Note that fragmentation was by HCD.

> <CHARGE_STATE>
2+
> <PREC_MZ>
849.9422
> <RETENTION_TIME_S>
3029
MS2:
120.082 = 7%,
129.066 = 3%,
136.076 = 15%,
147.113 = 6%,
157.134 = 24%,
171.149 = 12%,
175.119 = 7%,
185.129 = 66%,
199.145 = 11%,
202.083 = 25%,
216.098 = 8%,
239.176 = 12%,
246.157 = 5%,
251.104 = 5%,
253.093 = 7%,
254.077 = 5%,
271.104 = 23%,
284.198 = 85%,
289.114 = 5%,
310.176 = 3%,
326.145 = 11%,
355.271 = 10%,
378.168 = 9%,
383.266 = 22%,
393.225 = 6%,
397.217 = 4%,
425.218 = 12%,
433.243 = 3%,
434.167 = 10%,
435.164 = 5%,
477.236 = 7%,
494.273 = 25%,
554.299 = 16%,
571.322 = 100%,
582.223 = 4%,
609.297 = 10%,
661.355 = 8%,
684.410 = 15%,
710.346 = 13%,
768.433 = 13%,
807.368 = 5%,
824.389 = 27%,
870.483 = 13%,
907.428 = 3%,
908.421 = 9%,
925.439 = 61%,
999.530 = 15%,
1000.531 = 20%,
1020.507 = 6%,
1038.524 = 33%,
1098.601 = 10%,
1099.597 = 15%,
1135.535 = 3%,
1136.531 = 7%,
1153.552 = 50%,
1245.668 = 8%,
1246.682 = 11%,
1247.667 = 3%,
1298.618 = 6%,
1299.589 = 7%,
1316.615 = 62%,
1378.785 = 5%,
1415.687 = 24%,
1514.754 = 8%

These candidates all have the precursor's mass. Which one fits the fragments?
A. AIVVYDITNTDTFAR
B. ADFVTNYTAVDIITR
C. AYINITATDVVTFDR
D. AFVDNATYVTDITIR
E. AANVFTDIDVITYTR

Option A: AIVVYDITNTDTFAR.

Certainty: very strong
Assigned peaks: 284.198 b3, 185.129 b2, 1316.615 y11, 925.439 y8, 1153.552 y10, 1038.524 y9, 824.389 y7, 494.273 y4, 1415.687 y12, 157.134 a2, 383.266 b4, 136.076 Y immonium, 710.346 y6, 171.149 VV-CO internal, 199.145 VV internal, 609.297 y5, 355.271 a4, 908.421 y8-NH3, 378.168 VYD internal, 1514.754 y13, 216.098 TN internal, 661.355 b6, 120.082 F immonium, 175.119 y1, 1136.531 y10-NH3, 477.236 VVYD internal, 1299.589 y11-NH3, 393.225 y3, 1020.507 y9-H2O, 807.368 y7-NH3, 246.157 y2, 1135.535 y10-H2O, 907.428 y8-H2O